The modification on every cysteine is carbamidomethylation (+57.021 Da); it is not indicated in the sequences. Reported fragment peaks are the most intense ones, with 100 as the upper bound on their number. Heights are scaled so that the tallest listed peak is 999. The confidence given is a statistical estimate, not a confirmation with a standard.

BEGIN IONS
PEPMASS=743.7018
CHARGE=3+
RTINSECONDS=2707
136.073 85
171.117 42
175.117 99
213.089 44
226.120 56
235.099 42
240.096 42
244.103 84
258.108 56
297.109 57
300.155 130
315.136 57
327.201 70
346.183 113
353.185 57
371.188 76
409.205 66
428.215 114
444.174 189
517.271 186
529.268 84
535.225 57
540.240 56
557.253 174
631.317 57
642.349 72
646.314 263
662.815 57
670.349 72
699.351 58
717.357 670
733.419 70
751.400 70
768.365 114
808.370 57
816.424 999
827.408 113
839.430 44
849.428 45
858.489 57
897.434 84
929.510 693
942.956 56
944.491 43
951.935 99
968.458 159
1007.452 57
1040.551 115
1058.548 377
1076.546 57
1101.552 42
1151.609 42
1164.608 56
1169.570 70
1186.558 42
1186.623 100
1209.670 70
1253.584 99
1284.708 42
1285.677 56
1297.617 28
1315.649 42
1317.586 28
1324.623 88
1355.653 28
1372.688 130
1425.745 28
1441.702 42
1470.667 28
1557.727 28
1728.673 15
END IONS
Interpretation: VVQSSLYQADGIAEHAVDGNR, probability 99%
PTMs: none
Formula: C94H149N29O34
Error: +0.6 ppm
Intensity explained: 16%
Backbone bonds with an ion: 10 of 20
Neutral mass: 2228.084 Da
Order not fixed by the main ion series: V1-Q3, S4-L6, Y7-Q8, D10-I12, A16-D18, G19-N20
Assignments: {"175.12": "y1 +R", "346.18": "y3 +GN", "631.32": "y6 +AVD", "768.37": "y7 +H", "897.43": "y8 +E", "968.46": "y9 +A", "1253.58": "y12 +DGI", "1324.62": "y13 +A", "662.82": "y13^2+", "808.37": "y15^2+ +YQ", "951.94": "y18^2+ +SSL", "327.20": "b3 +VVQ", "942.96": "y18-H2O^2+", "1007.45": "y19-NH3^2+", "1315.65": "b13-NH3"}

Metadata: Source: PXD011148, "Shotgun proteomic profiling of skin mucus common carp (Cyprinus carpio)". The sample comes from Cyprinus carpio. Mucus solubilized in urea/thiourea/CHAPS lysis buffer, sonicated; 1D SDS-PAGE, silver staining, in-gel trypsin digestion; nano-LC on a 25 cm PepMap C18 column, TripleTOF 5600+ with IDA library runs and SWATH quantification. Sample conditions: material: skin mucus; treatment: Ichthyophthirius multifiliis exposure by cohabitation; time: 1 day post-exposure; group: exposed 1 day. The proteins were cleaved with trypsin. The instrument was TripleTOF 5600.